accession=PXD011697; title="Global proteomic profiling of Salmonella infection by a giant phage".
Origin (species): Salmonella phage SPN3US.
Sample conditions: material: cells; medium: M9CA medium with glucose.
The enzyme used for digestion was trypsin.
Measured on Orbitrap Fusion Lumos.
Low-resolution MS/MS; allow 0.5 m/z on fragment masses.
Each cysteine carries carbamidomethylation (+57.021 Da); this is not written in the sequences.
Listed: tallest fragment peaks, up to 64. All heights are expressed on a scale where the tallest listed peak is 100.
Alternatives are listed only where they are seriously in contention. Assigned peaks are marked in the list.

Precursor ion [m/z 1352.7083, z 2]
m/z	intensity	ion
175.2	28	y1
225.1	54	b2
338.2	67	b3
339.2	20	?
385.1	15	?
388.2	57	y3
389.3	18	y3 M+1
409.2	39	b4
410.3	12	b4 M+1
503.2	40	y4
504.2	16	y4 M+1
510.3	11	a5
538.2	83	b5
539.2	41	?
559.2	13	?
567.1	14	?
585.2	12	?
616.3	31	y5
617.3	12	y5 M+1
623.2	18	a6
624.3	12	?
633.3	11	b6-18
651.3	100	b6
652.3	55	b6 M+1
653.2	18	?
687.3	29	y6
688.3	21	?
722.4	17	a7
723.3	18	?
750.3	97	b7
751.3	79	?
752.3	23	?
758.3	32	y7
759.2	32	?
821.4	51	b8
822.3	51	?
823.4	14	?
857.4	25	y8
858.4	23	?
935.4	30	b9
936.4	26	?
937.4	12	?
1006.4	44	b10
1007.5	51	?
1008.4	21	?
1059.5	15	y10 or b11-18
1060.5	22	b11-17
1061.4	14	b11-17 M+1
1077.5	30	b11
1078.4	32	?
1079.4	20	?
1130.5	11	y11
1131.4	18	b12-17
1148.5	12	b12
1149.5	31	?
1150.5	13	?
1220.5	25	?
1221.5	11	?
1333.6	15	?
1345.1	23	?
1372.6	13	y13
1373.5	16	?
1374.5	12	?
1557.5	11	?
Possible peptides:
- SHLAELVANAAAAINQASDVAALDNVR (99%)
Modifications: none
Monoisotopic mass: 2703.3940 Da
Error: +3.0 ppm
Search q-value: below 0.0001
Measured neutral mass: 2703.402 Da
Residues whose order the peaks leave open: S1-H2, A13-I14, N15-Q16, A17-D19, N25-V26